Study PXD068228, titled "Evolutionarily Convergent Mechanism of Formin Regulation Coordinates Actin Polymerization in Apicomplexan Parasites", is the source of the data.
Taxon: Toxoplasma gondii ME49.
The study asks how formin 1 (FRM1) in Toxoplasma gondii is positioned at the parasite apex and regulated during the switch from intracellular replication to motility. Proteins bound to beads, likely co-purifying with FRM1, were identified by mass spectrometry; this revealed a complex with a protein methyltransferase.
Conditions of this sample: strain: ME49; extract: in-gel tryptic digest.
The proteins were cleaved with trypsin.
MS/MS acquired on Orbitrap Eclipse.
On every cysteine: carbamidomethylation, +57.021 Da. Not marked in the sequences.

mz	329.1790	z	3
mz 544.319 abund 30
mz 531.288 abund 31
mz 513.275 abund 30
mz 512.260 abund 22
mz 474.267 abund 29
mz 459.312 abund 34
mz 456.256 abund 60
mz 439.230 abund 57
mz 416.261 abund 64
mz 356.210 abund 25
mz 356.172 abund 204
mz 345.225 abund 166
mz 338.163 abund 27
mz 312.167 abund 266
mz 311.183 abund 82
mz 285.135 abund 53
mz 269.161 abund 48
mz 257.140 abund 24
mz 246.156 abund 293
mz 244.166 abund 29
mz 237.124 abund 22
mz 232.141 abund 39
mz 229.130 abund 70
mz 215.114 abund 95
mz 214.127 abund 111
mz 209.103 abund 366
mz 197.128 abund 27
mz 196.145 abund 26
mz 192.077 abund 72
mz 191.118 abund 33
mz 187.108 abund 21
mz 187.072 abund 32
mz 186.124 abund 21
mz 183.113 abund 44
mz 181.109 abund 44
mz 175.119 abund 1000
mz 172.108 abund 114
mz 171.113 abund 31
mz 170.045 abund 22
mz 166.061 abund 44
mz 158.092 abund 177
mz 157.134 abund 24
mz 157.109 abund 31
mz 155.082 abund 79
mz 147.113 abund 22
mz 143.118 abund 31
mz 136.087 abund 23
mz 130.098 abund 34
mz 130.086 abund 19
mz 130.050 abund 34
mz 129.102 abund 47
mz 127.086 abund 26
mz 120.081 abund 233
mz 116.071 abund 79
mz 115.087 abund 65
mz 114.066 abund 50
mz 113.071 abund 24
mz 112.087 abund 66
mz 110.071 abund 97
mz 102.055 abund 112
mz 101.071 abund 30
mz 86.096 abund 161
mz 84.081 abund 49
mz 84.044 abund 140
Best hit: AHFVGEVAR (0.99)
Mods: none
Elemental formula: C44H68N14O12
Matched intensity: 62%
Bonds covered: 7 of 8
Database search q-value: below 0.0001
Source protein: TDC1, putative (TGME49_244370, A0A125YIE1)
Protein positions: 466-474
Taxon: Toxoplasma gondii
Peak annotations:
175.119,y1
246.156,y2
345.225,y3
474.267,y4
531.288,y5
209.103,b2
356.172,b3
512.260,b5
157.109,y1-18
158.092,y1-17
229.130,y2-17
456.256,y4-18
513.275,y5-18
257.140,y5-18^2
338.163,b3-18
181.109,a2
143.118,internal VA-28
171.113,internal VA
187.072,internal GE
285.135,internal HF
84.044,imm. E-18
102.055,imm. E
110.071,imm. H
112.087,imm. R-17
120.081,imm. F